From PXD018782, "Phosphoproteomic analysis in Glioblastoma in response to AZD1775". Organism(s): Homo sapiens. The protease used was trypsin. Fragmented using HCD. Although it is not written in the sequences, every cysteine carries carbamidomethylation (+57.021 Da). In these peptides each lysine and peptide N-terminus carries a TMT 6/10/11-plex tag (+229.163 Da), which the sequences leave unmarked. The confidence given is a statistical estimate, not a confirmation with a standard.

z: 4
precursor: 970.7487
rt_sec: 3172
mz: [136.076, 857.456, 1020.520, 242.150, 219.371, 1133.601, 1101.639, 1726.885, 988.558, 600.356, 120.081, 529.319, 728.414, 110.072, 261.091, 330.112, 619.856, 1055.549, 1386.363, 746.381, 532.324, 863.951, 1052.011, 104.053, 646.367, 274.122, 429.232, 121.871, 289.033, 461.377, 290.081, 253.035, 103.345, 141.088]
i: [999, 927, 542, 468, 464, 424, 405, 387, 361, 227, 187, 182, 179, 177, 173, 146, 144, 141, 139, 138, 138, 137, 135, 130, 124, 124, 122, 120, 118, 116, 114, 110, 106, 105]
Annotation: 532.324 is y4 | 646.367 is y5 | 988.558 is y8 | 1101.639 is y9 | 619.856 is y10^2+ | 1726.885 is y14 | 863.951 is y14^2+ | 529.319 is b3 | 600.356 is b4 | 728.414 is b5 | 857.456 is b6 | 1020.520 is b7 | 1133.601 is b8 | 242.150 is IQ internal | 261.091 is ME internal | 274.122 is CI internal | 290.081 is EC internal | 104.053 is imm M | 110.072 is imm H | 120.081 is imm F | 136.076 is imm Y
Likeliest peptide: DALAQEYLMECIIQVFPDEFHLQTLNPFLR
Confidence: high, 90%
Mods: only the fixed ones
Mass error: +2.0 ppm
Matched intensity: 77%
Backbone bonds with an ion: 12 of 29
From protein: Vacuolar protein sorting-associated protein 35 (VPS35, Q96QK1)
Location: 255-284
Neutral mass: 3878.966 Da
Order taken from the database: D1-L3, M9-F16, P17-F20, Q23-L25, P27-R30